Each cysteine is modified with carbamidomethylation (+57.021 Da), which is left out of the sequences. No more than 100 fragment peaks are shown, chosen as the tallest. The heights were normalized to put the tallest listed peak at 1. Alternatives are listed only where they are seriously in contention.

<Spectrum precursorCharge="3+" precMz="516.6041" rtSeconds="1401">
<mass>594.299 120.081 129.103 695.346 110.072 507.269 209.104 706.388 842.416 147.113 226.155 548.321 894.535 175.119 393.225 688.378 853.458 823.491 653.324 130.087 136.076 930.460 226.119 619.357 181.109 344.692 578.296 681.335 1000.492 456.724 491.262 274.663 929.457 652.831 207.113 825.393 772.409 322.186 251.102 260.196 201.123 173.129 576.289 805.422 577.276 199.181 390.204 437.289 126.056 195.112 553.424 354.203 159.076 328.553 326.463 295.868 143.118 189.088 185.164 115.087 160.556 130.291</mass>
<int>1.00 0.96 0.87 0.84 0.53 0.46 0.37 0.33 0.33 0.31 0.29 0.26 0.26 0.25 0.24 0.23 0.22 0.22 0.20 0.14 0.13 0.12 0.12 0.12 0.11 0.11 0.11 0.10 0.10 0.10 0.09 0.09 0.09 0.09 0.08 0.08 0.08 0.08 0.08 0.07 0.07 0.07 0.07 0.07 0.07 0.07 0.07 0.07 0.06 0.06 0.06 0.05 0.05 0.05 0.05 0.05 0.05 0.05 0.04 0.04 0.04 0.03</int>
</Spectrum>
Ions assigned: 120.081 Imm-F | 159.076 int. AS | 175.119 y1+ | 189.088 int. TS | 195.112 int. PP | 226.119 int. PQ | 226.155 b2+ | 274.663 b5++ | 322.186 y2+ | 344.692 b7-H2O++ | 393.225 y3+ | 491.262 int. PPPQA | 507.269 y4+ | 548.321 b5+ | 576.289 y5-H2O+ | 577.276 y5-NH3+ | 578.296 b11++ | 594.299 y5+ | 619.357 b6+ | 652.831 y12-H2O++ | 688.378 b7-H2O+ | 695.346 y6+ | 706.388 b7+ | 825.393 y7-NH3+ | 842.416 y7+ | 853.458 b8+ | 929.457 y8+ | 1000.492 y9+
Likeliest peptide: KPPPQASFTSNAFR 99%
Modifications: none
Formula: C70H106N20O20
Calculated mass: 1546.7892 Da
Backbone bonds with an ion: 10 of 13
Residues the ladder does not order: K1-P2, P3-Q5

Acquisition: Sample organism: Homo sapiens. Conditions of this sample: run type: fraction series; strain: Hep3B; material: cells; health: hepatocellular carcinoma; method: Q Exactive, data-dependent LC-MS/MS; fraction: fraction 10. Peptides were fragmented with HCD.